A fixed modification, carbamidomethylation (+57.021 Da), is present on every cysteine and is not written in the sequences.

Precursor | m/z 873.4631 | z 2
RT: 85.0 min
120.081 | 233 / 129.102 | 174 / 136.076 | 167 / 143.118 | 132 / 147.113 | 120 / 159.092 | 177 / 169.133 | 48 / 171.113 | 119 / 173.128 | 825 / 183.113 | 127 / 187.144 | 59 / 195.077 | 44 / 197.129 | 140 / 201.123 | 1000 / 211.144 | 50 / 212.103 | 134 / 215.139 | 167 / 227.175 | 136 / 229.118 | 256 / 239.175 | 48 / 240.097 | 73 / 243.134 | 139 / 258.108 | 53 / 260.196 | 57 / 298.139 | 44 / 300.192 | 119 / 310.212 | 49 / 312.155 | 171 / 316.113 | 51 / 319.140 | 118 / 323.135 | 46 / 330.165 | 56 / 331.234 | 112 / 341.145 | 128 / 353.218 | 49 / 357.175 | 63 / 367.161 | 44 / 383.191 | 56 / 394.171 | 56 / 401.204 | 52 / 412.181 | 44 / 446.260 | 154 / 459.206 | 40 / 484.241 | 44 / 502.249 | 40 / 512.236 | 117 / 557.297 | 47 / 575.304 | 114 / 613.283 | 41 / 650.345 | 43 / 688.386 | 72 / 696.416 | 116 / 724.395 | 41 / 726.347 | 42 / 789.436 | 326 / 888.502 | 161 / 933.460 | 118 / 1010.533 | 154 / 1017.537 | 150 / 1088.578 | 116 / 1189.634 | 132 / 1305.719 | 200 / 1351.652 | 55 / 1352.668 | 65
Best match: TVVEQTAEVTIEDALK 0.99
PTMs: none | Molecular formula: C75H128N18O29 | Calculated monoisotopic mass: 1744.9095 Da | Error: +1.3 ppm | Matched intensity: 64% | Protein match: Small ribosomal subunit protein eS12 (RPS12, P48589) | Taxon: Saccharomyces cerevisiae | Stretches of unproven order: T1-V2, E4-Q5
Explained peaks:
ion	m/z
b2	201.12
a2	173.13
y7	789.44
VE internal	229.12
y1-H2O	129.10
EVT-H2O internal	312.16
TI internal	215.14
y8	888.50
y4	446.26
y9	1017.54
TI-H2O internal	197.13
IE internal	243.13
y11	1189.63
b2-H2O	183.11
y1	147.11
b3	300.19
y10	1088.58
y5	575.30
y3	331.23
EQ-H2O internal	240.10
y6	688.39
VEQ internal	357.18
TI-CO internal	187.14
y2	260.20
EVT internal	330.17
EQ internal	258.11
TAEV internal	401.20
EDA internal	316.11
b5	557.30
y12-H2O^2	650.35
TIED internal	459.21

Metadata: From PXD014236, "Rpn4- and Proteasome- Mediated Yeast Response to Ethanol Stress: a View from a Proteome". Source organism: Saccharomyces cerevisiae. The sample: medium: YPD. The proteins had been digested by trypsin. The experiment used Q Exactive HF as its mass spectrometer.